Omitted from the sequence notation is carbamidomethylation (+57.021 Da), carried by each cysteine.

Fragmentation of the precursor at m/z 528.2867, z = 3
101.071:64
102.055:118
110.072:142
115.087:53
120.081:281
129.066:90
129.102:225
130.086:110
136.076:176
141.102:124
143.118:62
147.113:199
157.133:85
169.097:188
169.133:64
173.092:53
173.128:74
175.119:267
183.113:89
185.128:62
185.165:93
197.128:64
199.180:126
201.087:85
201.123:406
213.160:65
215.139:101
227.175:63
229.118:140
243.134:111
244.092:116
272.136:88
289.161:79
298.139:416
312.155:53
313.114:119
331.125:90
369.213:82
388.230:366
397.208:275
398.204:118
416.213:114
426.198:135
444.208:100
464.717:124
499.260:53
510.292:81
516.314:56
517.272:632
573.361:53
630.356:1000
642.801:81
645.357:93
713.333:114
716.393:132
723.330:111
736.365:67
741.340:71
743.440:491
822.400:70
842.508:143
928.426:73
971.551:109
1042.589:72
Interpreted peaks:
- y1 +R, 175.12
- y2 +N, 289.16
- y3 +V, 388.23
- y4 +E, 517.27
- y5 +L, 630.36
- y6 +I, 743.44
- y7 +V, 842.51
- y8 +E, 971.55
- y9 +A, 1042.59
- b2 +AG, 129.07
- b3 +D, 244.09
- b4 +S, 331.13
- b5 +I, 444.21
- b8 +PAE, 741.34
- y2-NH3, 272.14
- y4-H2O, 499.26
- b4-H2O, 313.11
- b5-H2O, 426.20
- b8-H2O, 723.33
- b9-H2O, 822.40
- a2, 101.07
- a5, 416.21
- PA-CO internal, 141.10
- PA internal, 169.10
- AE-CO internal, 173.09
- SI-CO internal, 173.13
- SI-H2O internal, 183.11
- VI-CO internal, 185.17
- IL-CO internal, 199.18
- AE internal, 201.09
- SI internal, 201.12
- VI internal, 213.16
- LE-CO internal, 215.14
- IL internal, 227.18
- EV internal, 229.12
- LE internal, 243.13
- PAE internal, 298.14
- SIPA internal, 369.21
- PAEV internal, 397.21
- PAEVI internal, 510.29
- imm(E), 102.06
Best candidate: AGDSIPAEVILEVNR
Reliability: secure
Explained intensity: 74%; Bond coverage: 13 of 14; Residues whose order the peaks leave open: A1-G2

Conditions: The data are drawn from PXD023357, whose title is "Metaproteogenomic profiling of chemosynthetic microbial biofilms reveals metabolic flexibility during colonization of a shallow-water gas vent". Proteins were subjected to digestion with trypsin.